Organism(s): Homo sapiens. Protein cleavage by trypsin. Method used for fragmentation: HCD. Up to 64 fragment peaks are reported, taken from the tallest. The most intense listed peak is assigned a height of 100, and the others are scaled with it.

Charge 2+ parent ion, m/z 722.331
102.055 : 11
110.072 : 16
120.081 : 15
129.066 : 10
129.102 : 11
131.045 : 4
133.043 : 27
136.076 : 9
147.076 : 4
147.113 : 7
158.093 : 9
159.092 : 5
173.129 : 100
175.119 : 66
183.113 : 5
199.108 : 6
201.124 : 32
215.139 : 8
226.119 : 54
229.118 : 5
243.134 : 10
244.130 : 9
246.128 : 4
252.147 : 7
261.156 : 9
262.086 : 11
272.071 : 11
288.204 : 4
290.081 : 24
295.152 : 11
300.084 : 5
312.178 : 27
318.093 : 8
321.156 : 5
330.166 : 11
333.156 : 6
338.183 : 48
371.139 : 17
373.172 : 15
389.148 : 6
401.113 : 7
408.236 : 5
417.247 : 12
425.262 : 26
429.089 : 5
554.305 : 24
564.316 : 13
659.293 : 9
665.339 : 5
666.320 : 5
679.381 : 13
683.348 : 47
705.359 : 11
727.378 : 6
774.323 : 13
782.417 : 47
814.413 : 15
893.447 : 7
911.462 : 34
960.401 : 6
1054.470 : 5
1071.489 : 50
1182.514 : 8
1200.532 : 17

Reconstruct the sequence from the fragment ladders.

With a charge of 2+, the precursor at m/z 722.331 amounts to 1442.647 Da as a neutral molecule.

y ions, from the C-terminus, starting at water plus a proton (19.018):
y1 175.119: +156.101 = R
y2 312.178: +137.059 = H
y3 425.262: +113.084 = L/I
y4 554.305: +129.043 = E
y5 683.348: +129.043 = E
y6 782.417: +99.069 = V
y7 911.462: +129.045 = E
y8 1071.489: +160.027 = C(+57.02)
y9 1200.532: +129.043 = E
How far from the last y ion to MH+? 243.12 = perhaps D + K, or R + S (order unknown)

The b ions, taken from the N-terminus, build up from a proton (1.007):
b1 131.045: +130.038 = S with the terminal +43.01
b2 244.130: +113.085 = L/I
b3 373.172: +129.042 = E

The assignment is (+43.01)-SLEC(+57.02)EVEELHR, and calculation gives its mass as 1442.646 Da. These steps cannot tell L from I.

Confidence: secure
Annotation: 175.12 y1; 226.12 b2-H2O; 1071.49 y8; 782.42 y6; 683.35 y5; 911.46 y7; 201.12 int. EV-CO; 133.04 Imm-C(cam); 312.18 y2; 425.26 y3; 554.31 y4; 290.08 int. EC(+57.02); 1200.53 y9; 371.14 int. C(+57.02)EV-H2O; 110.07 Imm-H; 373.17 b3; 102.06 Imm-E; 262.09 int. EC(+57.02)-CO; 295.15 y2-NH3; 272.07 int. EC(+57.02)-H2O; 243.13 int. LE; 244.13 b2; 158.09 y1-NH3; 1182.51 y9-H2O; 215.14 int. LE-CO; 893.45 y7-H2O; 389.15 int. C(+57.02)EV; 408.24 y3-NH3; 665.34 y5-H2O; 1054.47 y8-NH3; 666.32 y5-NH3; 229.12 int. EV; 131.05 b1